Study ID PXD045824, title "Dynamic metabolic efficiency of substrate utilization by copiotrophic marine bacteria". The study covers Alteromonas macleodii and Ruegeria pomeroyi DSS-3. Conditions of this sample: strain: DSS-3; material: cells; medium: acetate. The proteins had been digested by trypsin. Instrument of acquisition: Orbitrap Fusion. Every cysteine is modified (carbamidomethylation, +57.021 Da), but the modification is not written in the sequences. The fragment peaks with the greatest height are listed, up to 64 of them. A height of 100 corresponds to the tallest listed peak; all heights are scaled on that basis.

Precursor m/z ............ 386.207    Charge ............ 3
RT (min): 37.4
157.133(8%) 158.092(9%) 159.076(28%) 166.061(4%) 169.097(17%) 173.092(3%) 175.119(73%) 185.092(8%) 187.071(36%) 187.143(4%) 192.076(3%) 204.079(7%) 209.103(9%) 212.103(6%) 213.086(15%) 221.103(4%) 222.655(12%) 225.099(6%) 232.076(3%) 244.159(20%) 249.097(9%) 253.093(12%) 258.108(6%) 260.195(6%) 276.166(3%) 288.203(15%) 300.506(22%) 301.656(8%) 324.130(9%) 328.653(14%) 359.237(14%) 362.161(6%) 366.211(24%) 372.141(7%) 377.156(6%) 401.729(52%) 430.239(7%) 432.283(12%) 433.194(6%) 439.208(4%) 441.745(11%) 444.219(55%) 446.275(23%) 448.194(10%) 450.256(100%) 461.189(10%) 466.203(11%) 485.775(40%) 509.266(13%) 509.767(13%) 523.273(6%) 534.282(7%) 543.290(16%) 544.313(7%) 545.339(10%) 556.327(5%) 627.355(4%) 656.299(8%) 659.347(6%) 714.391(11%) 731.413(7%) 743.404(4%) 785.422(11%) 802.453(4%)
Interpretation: ADAPASAEIRR
Match confidence: 0.99
Modified residues: none | Chemical formula: C47H81N17O17 | Theoretical neutral mass: 1155.5996 Da | Matched intensity: 54% | Cleavages seen: 7 of 10 | Source protein: Tellurite resistance protein (SPO2986, Q5LP64) | Location: 37-47 | Taxon: Ruegeria pomeroyi | Specificity: one end was not made by the enzyme | Residues whose order the peaks leave open: S6-E8, I9-R10
Marked peaks: 158.09 (y1-NH3), 159.08 (a2), 169.10 (int. AP), 175.12 (y1), 187.07 (b2), 222.66 (y3++), 258.11 (b3), 300.51 (y8+++), 366.21 (y6++), 401.73 (y7++), 441.75 (y8-NH3++), 450.26 (y8++), 485.78 (y9++), 534.28 (y10-H2O++), 543.29 (y10++), 627.36 (y5-NH3), 714.39 (y6-NH3), 731.41 (y6), 785.42 (y7-NH3), 802.45 (y7)